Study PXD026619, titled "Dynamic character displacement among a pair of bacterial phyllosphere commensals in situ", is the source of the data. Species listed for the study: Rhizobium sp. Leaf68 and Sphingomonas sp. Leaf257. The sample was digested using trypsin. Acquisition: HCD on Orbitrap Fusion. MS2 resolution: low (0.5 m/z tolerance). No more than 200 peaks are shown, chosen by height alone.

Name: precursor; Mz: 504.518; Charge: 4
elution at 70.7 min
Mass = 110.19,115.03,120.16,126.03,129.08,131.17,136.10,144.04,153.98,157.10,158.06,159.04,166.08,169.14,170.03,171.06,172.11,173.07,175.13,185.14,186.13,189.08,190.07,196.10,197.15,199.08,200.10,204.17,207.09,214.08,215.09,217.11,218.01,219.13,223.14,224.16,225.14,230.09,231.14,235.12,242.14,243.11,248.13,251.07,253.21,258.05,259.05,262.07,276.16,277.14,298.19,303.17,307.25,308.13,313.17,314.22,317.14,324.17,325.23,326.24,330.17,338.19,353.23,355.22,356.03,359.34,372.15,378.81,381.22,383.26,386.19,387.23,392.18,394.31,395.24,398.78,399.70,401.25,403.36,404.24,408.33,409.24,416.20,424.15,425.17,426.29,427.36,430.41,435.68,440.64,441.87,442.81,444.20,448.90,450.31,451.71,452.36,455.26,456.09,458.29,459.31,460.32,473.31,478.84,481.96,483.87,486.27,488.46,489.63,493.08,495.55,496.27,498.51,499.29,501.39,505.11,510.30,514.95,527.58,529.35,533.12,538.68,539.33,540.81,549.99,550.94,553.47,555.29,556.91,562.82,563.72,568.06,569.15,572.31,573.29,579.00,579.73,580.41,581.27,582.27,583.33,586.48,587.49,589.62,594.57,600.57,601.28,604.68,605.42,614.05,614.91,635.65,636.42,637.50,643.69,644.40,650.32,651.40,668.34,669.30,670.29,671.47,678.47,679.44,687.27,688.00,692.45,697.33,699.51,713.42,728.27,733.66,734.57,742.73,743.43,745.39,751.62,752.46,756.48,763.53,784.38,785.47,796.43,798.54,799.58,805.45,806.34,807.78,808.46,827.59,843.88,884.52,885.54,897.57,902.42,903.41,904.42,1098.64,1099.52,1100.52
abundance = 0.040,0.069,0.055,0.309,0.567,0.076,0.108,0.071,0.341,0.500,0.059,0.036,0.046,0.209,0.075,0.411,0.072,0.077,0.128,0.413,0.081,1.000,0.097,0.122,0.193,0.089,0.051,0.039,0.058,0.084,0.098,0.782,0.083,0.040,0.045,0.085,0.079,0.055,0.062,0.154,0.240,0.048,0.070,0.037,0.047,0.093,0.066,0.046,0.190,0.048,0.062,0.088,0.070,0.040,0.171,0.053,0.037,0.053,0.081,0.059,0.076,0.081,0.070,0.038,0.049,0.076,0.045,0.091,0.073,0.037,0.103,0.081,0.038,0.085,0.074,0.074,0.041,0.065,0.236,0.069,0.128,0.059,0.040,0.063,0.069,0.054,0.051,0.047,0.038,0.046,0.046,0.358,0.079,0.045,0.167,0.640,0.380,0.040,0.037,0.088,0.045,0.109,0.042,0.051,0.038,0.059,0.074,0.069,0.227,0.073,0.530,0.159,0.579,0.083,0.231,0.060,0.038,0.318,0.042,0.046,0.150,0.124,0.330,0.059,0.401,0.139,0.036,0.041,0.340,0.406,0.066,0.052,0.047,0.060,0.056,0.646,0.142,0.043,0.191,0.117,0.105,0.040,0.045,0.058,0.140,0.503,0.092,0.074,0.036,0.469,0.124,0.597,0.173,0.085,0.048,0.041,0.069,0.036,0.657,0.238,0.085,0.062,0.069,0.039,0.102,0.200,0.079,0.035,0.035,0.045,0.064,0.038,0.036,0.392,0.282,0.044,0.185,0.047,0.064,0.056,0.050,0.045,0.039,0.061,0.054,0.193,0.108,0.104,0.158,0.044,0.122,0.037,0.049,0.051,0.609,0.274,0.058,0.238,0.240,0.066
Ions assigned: 110.19 imm H, 120.16 imm F, 157.10 y1-H2O, 175.13 y1, 189.08 a2, 199.08 b2-H2O, 214.08 y2-H2O, 215.09 y2-NH3, 217.11 b2, 303.17 y3, 330.17 b3, 401.25 b4, 403.36 y7^2+, 450.31 y4, 451.71 y8^2+, 496.27 b5-H2O, 501.39 y9^2+ or y13^3+, 539.33 y14^3+, 549.99 y10^2+, 562.82 y15^3+, 581.27 y5, 600.57 y16^3+, 614.05 y11^2+, 668.34 y6, 669.30 y6 isotope, 687.27 y12^2+, 751.62 y13^2+, 805.45 y7, 806.34 y7 isotope, 902.42 y8, 903.41 y8 isotope, 1098.64 y10
Best match: SEIAIQFKPVPHSMFAGR - 0.99
Mods: none
Formula: C92H143N25O24S
Explained intensity: 35%
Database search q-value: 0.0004
Protein match: Glucose-6-phosphate 1-dehydrogenase (zwf, A0ABU5LP35)
Protein positions: 342-359
Neutral mass: 2014.043 Da
Order not fixed by the main ion series: S1-E2, P9-V10, A16-G17